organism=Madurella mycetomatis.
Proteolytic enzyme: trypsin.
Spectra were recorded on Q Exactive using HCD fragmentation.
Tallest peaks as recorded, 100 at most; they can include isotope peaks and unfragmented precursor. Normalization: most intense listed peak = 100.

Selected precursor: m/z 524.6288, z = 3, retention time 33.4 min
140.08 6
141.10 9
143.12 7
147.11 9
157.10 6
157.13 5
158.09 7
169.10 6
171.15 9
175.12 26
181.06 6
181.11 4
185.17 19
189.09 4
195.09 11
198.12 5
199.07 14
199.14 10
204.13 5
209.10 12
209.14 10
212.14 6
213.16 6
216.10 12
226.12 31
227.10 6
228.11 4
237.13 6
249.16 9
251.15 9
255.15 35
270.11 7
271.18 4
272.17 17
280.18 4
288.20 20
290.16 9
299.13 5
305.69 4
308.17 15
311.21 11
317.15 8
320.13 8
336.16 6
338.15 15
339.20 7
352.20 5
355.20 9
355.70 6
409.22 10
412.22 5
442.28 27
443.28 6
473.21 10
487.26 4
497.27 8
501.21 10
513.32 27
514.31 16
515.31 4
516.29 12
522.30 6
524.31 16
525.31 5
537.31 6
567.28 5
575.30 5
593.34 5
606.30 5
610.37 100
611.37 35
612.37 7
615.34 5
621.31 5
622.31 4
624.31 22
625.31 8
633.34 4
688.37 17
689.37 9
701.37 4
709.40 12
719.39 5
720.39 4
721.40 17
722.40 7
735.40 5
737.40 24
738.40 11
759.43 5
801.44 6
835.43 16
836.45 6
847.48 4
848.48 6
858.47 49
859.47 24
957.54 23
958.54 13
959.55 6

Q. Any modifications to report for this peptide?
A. No modification to report.

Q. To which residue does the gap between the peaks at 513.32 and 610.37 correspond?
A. The match is proline (P): gap 97.05, residue mass 97.05.

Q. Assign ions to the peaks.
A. 175.12 = y1 | 272.17 = y2 | 442.28 = y4 | 513.32 = y5 | 610.37 = y6 | 305.69 = y6^2 | 216.10 = b2 | 317.15 = b3 | 624.31 = b6 | 737.40 = b7 | 158.09 = y1-NH3 | 255.15 = y2-NH3 | 593.34 = y6-NH3 | 721.40 = y7-NH3 | 199.07 = b2-NH3 | 299.13 = b3-H2O | 412.22 = b4-H2O | 606.30 = b6-H2O | 719.39 = b7-H2O | 409.22 = b8-NH3^2 | 709.40 = a7 | 226.12 = PAG internal | 308.17 = IHG internal | 339.20 = LPQ internal | 352.20 = TIH internal | 443.28 = y4 iso1 | 611.37 = y6 iso1 | 612.37 = y6 iso2 | 625.31 = b6 iso1 | 722.40 = y7-NH3 iso1 | 738.40 = b7 iso1

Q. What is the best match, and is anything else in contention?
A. SQTIHGLPQPAGLPR [high, 99%]

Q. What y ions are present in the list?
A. y1, y2, y4, y5 and y6.

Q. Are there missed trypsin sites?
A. It has none.